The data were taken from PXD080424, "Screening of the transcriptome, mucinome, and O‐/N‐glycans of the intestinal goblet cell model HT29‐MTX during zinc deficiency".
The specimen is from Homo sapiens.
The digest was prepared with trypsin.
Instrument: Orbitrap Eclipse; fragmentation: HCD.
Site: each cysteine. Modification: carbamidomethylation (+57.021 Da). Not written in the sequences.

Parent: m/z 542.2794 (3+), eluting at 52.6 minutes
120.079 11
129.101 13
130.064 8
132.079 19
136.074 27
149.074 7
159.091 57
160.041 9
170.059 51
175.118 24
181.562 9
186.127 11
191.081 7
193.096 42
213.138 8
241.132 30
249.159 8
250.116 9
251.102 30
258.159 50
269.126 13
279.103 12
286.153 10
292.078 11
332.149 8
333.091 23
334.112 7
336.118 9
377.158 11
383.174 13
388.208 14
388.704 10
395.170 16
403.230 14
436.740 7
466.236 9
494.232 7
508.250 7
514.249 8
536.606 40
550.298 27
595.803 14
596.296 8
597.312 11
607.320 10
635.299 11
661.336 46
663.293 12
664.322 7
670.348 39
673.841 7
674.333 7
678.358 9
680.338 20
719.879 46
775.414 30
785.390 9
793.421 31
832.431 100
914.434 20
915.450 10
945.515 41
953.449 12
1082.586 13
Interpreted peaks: y1 at 175.118 | y3 at 403.230 | y4 at 550.298 | y5 at 678.358 | y6 at 775.414 | y6^2 at 388.208 | y7 at 832.431 | y8 at 945.515 | y9 at 1082.586 | y11^2 at 670.348 | y12^2 at 719.879 | b2 at 286.153 | b11^2 at 661.336 | y10-17^2 at 597.312 | b5-17 at 663.293 | b5-17^2 at 332.149 | a2 at 258.159 | prec-17^3 at 536.606 | int. EQH-18 at 377.158 | int. EQH at 395.170 | int. VEQH at 494.232 | int. EQHL at 508.250 | F immonium at 120.079 | W immonium at 159.091
Likeliest peptide: WVEQHLGPQFVER (99%)
Modifications: none | Monoisotopic mass: 1623.8158 Da | Precursor mass error: +0.4 ppm | Matched intensity: 53% | Backbone bonds with an ion: 11 of 12 | Species: Homo sapiens | Order not shown by the fragments: E3-Q4